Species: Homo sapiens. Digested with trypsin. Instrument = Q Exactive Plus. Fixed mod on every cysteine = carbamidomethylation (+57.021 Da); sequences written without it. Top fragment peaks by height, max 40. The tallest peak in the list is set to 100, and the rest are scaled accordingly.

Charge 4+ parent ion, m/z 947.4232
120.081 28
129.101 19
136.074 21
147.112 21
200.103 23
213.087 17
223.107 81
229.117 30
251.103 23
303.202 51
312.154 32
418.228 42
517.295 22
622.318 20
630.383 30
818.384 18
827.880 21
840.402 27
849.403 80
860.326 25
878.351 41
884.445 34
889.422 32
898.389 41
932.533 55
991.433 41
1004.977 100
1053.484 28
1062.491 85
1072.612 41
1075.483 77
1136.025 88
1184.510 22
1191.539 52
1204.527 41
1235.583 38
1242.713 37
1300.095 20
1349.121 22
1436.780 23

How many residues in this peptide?
35 amino acid residues.

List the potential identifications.
SYNDSPDVIVEAQFDGS(ph)DSEDGHGITQNVLVDGVK
Assignment confidence: 0.90
Other contenders: SYNDSPDVIVEAQFDGSDS(ph)EDGHGITQNVLVDGVK [0.05]
The doubt is over which residue is modified.

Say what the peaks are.
- Imm-F, 120.081
- y(1)-H2O, 129.101
- Imm-Y, 136.074
- y(1), 147.112
- int AQ, 200.103
- int PD, 213.087
- a(2), 223.107
- int VE, 229.117
- b(2), 251.103
- y(3), 303.202
- int PDV, 312.154
- y(4), 418.228
- y(5), 517.295
- y(6), 630.383
- b(8), 878.351
- y(17)(2+), 884.445
- b(9), 991.433
- y(20)-H3PO4(2+), 1004.977
- y(21)-H3PO4(2+), 1062.491
- y(22)-H3PO4(2+), 1136.025
- y(24)-H3PO4(2+), 1235.583
- y(12), 1242.713
- y(25)-H3PO4(2+), 1300.095
- y(14), 1436.780

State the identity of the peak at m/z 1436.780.
m/z 1436.780 corresponds to y(14), i.e. the last 14 residues (GHGITQNVLVDGVK), charge 1+.

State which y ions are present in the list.
y1, y3, y4, y5, y6, y12, y14 and y17.